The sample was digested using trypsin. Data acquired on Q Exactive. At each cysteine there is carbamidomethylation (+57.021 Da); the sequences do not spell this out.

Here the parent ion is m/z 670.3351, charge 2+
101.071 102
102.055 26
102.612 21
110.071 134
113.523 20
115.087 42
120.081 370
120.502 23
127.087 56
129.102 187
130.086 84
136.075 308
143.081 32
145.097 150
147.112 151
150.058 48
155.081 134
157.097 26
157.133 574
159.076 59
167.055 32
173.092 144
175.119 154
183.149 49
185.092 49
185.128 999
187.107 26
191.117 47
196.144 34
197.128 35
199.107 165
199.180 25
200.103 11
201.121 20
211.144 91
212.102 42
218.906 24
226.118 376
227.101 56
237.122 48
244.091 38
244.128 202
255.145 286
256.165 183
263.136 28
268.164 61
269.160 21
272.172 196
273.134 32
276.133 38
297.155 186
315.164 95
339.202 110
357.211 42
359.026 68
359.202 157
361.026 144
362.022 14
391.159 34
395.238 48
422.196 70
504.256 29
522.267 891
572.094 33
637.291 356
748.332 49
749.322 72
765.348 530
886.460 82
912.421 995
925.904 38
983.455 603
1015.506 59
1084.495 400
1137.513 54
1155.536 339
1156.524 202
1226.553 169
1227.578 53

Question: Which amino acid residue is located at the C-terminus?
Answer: Arginine, symbol R.

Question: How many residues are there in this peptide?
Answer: Peptide length = 12 residues.

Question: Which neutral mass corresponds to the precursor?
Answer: (m/z − 1.00728) × 2 = 1338.656 Da.

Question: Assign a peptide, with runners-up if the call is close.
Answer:
- IAATAFQDYSPR: near certain, 99%

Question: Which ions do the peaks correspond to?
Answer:
185.128	b2
912.421	y7
522.267	y4
983.455	y8
157.133	a2
765.348	y6
1084.495	y9
226.118	internal AAT-H2O
120.081	imm. F
637.291	y5
1155.536	y10
136.075	imm. Y
255.145	y2-NH3
244.128	internal AAT
272.172	y2
256.165	b3
359.202	y3
175.119	y1
145.097	internal AT-CO
173.092	internal AT
155.081	internal AT-H2O
339.202	b4-H2O
101.071	imm. Q
315.164	internal AATA
1137.513	y10-H2O
185.092	internal SP
748.332	y6-NH3
115.087	internal AA-CO
357.211	b4
244.091	internal QD
276.133	internal FQ
391.159	internal FQD
143.081	internal AA
504.256	y4-H2O
157.097	internal SP-CO

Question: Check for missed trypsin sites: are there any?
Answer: Missed cleavages: none.

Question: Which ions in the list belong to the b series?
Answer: b2, b3 and b4.

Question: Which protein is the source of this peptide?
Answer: Threonine synthase (HMPREF9195_00823, A0AA87TGW9, Treponema medium), residues 75 to 86.

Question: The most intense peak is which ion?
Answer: m/z 185.128 is due to b2, that is, the first 2 residues (IA), charge 1+.